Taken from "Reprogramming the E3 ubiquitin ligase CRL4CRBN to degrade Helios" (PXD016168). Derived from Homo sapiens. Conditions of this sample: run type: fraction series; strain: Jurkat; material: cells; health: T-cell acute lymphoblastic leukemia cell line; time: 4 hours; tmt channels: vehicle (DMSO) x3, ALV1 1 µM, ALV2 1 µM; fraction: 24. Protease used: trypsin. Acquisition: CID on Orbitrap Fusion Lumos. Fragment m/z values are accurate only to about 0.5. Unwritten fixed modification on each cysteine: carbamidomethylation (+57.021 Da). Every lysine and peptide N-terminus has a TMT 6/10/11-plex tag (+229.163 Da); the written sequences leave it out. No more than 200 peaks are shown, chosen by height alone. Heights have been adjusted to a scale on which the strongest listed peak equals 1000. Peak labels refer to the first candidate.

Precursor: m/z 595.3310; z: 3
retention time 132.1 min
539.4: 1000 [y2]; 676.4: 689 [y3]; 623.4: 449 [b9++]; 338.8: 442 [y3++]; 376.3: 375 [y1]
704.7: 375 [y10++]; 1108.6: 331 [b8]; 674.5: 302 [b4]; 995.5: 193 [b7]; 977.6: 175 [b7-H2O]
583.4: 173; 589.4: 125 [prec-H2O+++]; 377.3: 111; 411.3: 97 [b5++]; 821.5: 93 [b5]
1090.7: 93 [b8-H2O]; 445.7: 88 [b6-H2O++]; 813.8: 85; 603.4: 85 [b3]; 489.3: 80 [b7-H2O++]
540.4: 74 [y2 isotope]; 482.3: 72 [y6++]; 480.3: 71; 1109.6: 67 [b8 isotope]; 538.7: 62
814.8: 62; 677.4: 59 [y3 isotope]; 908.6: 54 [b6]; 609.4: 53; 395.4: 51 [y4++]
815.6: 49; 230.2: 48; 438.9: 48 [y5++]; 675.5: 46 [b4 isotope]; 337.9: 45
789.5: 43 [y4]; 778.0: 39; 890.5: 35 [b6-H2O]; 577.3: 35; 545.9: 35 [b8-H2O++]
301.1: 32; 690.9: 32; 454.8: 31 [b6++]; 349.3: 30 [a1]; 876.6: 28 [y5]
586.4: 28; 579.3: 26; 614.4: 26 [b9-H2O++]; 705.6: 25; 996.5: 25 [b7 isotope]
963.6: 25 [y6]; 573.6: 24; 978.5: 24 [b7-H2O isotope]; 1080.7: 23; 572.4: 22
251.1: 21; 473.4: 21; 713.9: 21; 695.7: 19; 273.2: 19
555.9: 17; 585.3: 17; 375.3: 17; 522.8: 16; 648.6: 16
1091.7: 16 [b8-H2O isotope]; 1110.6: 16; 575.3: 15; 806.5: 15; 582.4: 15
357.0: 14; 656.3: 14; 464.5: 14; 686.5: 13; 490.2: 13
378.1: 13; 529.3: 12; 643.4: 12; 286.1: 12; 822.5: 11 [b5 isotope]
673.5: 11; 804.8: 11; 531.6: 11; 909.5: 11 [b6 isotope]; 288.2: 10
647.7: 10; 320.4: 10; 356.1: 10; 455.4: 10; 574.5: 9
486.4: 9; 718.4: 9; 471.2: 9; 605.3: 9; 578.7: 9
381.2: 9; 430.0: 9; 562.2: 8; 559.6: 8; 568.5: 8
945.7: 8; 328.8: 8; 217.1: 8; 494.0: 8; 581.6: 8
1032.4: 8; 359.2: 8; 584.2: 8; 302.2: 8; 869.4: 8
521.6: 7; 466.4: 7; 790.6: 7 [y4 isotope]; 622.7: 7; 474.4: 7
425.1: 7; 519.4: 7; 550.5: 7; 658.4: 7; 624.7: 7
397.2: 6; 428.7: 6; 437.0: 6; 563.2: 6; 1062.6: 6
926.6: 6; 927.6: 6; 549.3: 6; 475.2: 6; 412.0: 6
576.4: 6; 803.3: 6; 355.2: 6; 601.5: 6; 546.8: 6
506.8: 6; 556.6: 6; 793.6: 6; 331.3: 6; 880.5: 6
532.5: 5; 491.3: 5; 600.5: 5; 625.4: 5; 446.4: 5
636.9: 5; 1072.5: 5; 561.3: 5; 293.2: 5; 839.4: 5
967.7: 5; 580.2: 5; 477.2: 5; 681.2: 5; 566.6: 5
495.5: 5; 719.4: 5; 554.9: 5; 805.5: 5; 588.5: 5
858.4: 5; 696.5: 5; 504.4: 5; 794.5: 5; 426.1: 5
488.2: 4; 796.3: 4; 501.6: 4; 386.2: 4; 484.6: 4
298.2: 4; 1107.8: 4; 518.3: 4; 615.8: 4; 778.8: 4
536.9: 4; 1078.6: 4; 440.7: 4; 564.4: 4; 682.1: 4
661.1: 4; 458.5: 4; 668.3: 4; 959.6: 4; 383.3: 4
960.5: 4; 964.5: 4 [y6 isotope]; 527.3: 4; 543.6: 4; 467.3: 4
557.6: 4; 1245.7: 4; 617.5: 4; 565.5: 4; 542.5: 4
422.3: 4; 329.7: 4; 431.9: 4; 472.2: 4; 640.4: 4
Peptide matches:
1. FPEAFSSIHYK, almost certain
Modified residues: only the fixed ones | Calculated mass: 1782.9711 Da | Mass error: +0.1 ppm | Bonds covered: 9 of 10 | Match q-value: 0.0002 | Measured neutral mass: 1782.971 Da